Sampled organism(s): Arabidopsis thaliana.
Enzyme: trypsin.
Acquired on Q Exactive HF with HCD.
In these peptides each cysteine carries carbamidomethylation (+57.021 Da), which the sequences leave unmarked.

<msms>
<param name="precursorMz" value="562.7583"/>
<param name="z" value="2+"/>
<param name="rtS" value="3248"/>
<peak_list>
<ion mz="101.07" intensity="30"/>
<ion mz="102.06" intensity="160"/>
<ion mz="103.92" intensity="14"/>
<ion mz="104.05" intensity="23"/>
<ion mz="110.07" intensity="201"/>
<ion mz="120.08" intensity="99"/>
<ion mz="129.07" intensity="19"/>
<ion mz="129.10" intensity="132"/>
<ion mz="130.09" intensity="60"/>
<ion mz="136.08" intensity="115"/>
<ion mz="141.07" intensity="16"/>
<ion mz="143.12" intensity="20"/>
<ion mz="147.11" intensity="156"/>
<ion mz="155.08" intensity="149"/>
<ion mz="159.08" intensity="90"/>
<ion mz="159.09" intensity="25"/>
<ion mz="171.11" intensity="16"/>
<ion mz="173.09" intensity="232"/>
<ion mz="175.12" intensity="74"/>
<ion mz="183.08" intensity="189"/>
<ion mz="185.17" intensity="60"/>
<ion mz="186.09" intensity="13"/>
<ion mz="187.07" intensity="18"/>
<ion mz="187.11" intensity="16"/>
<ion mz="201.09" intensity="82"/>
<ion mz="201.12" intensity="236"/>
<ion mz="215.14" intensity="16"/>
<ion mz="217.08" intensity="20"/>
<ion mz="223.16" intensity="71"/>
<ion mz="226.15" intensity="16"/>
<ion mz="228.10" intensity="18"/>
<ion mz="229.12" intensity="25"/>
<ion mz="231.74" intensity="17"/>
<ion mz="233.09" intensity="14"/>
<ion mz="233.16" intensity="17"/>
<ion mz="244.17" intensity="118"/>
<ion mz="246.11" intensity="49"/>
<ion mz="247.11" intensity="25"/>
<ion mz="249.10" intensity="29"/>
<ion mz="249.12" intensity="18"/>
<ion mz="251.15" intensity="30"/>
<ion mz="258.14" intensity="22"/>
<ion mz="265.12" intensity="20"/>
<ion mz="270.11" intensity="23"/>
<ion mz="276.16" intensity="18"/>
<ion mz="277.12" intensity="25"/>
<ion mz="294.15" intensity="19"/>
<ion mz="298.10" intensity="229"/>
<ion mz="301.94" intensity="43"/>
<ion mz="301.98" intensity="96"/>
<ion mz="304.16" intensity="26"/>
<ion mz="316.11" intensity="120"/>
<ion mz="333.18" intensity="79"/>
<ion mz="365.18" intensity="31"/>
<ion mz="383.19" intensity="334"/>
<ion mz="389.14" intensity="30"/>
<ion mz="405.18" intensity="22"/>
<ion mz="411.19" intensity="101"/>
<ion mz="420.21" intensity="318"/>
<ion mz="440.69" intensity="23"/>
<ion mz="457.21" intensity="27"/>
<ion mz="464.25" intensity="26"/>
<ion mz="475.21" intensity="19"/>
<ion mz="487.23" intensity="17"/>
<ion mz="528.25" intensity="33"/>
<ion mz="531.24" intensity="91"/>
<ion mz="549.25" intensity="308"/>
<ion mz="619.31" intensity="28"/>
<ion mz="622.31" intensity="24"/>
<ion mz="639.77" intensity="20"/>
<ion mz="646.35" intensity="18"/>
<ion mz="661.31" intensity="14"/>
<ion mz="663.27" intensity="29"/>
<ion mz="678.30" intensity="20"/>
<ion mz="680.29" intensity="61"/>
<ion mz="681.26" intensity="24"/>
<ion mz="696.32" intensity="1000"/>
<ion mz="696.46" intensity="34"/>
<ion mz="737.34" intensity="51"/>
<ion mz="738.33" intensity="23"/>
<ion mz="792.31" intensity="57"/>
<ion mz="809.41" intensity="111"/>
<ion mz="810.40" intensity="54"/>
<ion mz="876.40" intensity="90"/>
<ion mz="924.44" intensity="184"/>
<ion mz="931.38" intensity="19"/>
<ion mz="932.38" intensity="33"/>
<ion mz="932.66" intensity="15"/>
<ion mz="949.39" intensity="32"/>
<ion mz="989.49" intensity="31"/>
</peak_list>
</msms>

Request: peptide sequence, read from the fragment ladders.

The precursor, m/z 562.7583 with charge state 2+, has neutral mass 1123.502 Da.

From a start of water plus a proton (19.018), the y ions read from the C-terminal end:
y1 147.11: +128.09 = K
y2 276.16: +129.05 = E
y3 333.18: +57.02 = G
y4 420.21: +87.03 = S
y5 549.25: +129.04 = E
y6 696.32: +147.07 = F
y7 809.41: +113.09 = L/I
y8 924.44: +115.03 = D
Interval from the last y ion to the full peptide (MH+): 200.07 = a mass that would fit A + E

For the b series, read from the N-terminus and start from a proton (1.007):
b2 201.09: +200.08 = a mass that would fit A + E
b3 316.11: +115.02 = D

Reading, N- to C-terminus: [gap 200.08]DLFESGEK (unresolved stretches are given as masses). I and L are not distinguished.

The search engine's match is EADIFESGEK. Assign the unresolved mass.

200.08 Da is EA, whose residues add up to 200.080.
Total: 1123.503 Da calculated, 1123.502 Da from the precursor.

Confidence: 0.99
Ions assigned: a1 at 102.06; imm F at 120.08; y1-H2O at 129.10; y1-NH3 at 130.09; y1 at 147.11; int(AD-CO) at 159.08; a2 at 173.09; b2-H2O at 183.08; int(AD) at 187.07; b2 at 201.09; int(DI-CO) at 201.12; int(ES) at 217.08; int(DI) at 229.12; int(FE-CO) at 249.12; y2-H2O at 258.14; y2 at 276.16; int(FE) at 277.12; b3-H2O at 298.10; b3 at 316.11; y3 at 333.18; b4-H2O at 411.19; y4 at 420.21; y5-H2O at 531.24; y5 at 549.25; y6-H2O at 678.30; y6 at 696.32; y7 at 809.41; y8 at 924.44